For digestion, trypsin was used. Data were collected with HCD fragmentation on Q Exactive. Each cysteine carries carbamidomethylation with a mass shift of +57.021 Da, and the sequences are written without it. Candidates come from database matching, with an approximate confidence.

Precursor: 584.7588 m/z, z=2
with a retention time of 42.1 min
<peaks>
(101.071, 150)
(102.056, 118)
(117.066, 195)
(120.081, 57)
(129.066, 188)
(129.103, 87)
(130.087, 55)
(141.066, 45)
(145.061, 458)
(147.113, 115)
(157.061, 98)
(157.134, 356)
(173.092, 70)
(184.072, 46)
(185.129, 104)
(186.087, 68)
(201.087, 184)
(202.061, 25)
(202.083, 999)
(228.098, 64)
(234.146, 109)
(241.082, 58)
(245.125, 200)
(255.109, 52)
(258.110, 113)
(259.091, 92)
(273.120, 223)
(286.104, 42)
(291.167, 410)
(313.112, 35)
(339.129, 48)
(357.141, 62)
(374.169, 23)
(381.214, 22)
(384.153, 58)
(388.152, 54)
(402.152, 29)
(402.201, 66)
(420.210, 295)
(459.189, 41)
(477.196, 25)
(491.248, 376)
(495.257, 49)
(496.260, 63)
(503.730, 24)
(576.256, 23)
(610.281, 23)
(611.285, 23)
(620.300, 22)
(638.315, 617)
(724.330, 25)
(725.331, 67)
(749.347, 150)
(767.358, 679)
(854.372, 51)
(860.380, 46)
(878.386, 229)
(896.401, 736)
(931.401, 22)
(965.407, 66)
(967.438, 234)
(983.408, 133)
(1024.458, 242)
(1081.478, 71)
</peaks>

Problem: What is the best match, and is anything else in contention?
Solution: SGGAEEFAEGSK
Probability correct: 99%
Alternative assignments: none close

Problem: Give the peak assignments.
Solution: int GA-CO 101.071, immonium E 102.056, a2 117.066, immonium F 120.081, int GA 129.066, y1-H2O 129.103, y1-NH3 130.087, b2 145.061, y1 147.113, int AE-CO 173.092, b3-H2O 184.072, int GGA 186.087, int AE 201.087, b3 202.083, y2 234.146, int EE-H2O 241.082, a4 245.125, b4-H2O 255.109, int GAE 258.110, int EE 259.091, b4 273.120, y3 291.167, b5-H2O 384.153, y4-H2O 402.201, y4 420.210, int AEEF 477.196, y5 491.248, y10-H2O++ 503.730, y6-H2O 620.300, y6 638.315, y7-H2O 749.347, y7 767.358, y8-H2O 878.386, y8 896.401, y9 967.438, y10 1024.458, y11 1081.478

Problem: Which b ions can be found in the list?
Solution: b2, b3 and b4.

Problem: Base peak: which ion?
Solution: m/z 202.083 = b3; the first 3 residues (SGG), charge 1+.